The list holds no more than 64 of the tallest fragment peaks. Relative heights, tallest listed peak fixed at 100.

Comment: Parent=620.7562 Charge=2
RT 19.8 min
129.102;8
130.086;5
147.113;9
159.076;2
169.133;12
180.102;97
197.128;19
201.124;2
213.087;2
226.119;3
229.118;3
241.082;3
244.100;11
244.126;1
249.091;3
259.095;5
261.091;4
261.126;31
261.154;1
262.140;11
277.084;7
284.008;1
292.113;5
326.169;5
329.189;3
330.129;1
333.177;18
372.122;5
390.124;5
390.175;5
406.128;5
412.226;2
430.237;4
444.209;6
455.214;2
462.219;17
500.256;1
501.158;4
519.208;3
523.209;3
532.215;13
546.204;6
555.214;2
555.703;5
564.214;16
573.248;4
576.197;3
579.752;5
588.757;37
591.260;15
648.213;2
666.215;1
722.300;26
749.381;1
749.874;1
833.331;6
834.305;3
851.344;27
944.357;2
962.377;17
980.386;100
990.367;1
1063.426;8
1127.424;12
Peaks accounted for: y8 = 980.386 | p-CH4SO++ = 588.757 | b2 = 261.126 | y7 = 851.344 | y6 = 722.300 | b2-CH4SO = 197.128 | y3 = 333.177 | y8-H2O = 962.377 | y4 = 462.219 | y9++ = 564.214 | y5 = 591.260 | y9-CH4SO++ = 532.215 | y9 = 1127.424 | y2 = 262.140 | y1 = 147.113 | y9-CH4SO = 1063.426 | y1-H2O = 129.102 | int. M(ox)E = 277.084 | y7-H2O = 833.331 | y4-H2O = 444.209 | int. M(ox)EE = 406.128 | b3-CH4SO = 326.169 | y1-NH3 = 130.086 | y9-NH3++ = 555.703 | y5-H2O = 573.248 | int. EM = 261.091 | b4 = 519.208 | int. M(ox)E-CO = 249.091 | y9-H2O++ = 555.214 | b4-CH4SO = 455.214 | y2-H2O = 244.126 | int. EEA = 330.129
Candidates, best first:
1. LM(ox)EEMEEADK - near certain, 99%
Error: -1.7 ppm
Source protein: KICSTOR complex protein ITFG2 (ITFG2, Q969R8)
Protein positions: 287-296
Neutral mass: 1239.498 Da

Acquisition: The sample under study is from Homo sapiens. Protease for the digest: trypsin. The fragments were produced by HCD.